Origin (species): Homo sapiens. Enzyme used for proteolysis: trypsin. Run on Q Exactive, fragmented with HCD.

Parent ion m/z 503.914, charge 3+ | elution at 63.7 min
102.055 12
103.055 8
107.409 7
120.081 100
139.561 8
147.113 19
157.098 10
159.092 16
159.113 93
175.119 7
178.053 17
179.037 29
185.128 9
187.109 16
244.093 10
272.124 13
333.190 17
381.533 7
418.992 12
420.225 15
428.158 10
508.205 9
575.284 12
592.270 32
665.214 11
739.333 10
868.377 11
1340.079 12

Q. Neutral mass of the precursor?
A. 1508.720 Da, calculated as (m/z − 1.00728) × 3.

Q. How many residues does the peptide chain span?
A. It has 14 residues.

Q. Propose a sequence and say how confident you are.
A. SVVGDALEFGN(deam)SWK
Match confidence: 0.98

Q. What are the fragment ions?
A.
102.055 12 Imm-E
103.055 8 unassigned
107.409 7 unassigned
120.081 100 Imm-F
139.561 8 unassigned
147.113 19 y1
157.098 10 unassigned
159.092 16 Imm-W
159.113 93 a2
175.119 7 unassigned
178.053 17 unassigned
179.037 29 unassigned
185.128 9 int(AL)
187.109 16 b2
244.093 10 int(GDA)
272.124 13 int(VGD)
333.190 17 y2
381.533 7 unassigned
418.992 12 unassigned
420.225 15 y3
428.158 10 unassigned
508.205 9 unassigned
575.284 12 unassigned
592.270 32 y5
665.214 11 unassigned
739.333 10 y6
868.377 11 y7
1340.079 12 unassigned

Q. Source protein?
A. Mucin-5B (MUC5B, Q9HC84), residues 1043 to 1056.

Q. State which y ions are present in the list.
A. y1, y2, y3, y5, y6 and y7.

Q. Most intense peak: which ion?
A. m/z 120.081: Imm-F, the immonium ion of phenylalanine.